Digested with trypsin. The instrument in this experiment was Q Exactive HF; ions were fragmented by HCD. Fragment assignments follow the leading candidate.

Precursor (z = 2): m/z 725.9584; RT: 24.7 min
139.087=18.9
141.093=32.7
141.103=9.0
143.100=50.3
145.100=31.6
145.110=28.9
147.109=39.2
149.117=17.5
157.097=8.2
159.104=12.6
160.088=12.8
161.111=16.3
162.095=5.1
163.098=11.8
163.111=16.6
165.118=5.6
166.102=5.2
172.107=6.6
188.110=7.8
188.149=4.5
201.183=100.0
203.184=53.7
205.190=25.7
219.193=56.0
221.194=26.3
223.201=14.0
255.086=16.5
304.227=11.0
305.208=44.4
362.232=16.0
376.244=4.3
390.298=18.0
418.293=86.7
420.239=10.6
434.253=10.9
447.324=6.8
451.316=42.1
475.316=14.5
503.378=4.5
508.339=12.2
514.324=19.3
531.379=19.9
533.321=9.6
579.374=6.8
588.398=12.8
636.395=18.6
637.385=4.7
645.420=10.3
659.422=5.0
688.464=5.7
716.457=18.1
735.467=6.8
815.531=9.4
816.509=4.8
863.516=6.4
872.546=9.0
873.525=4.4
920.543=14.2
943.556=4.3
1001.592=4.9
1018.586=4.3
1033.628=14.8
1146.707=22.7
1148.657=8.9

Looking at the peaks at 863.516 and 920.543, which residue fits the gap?
Measured gap 57.027 versus residue mass 57.021: a match to glycine (G).

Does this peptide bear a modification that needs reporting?
Yes, the peptide bears an iTRAQ 8-plex tag on the N-terminus and an iTRAQ 8-plex tag on K10.

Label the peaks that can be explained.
[(451.316, "y1 +K(+304.21)"), (508.339, "y2 +G"), (579.374, "y3 +A"), (636.395, "y4 +G"), (735.467, "y5 +V"), (863.516, "y7 +GA"), (920.543, "y8 +G"), (1033.628, "y9 +L"), (418.293, "b1 +(+304.21)-I"), (531.379, "b2 +L"), (588.398, "b3 +G"), (645.420, "b4 +G"), (716.457, "b5 +A"), (815.531, "b6 +V"), (872.546, "b7 +G"), (390.298, "a1"), (688.464, "a5"), (305.208, "cleaved tag")]

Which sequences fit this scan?
(+304.21)-ILGGAVGAGK(+304.21) - high, 99%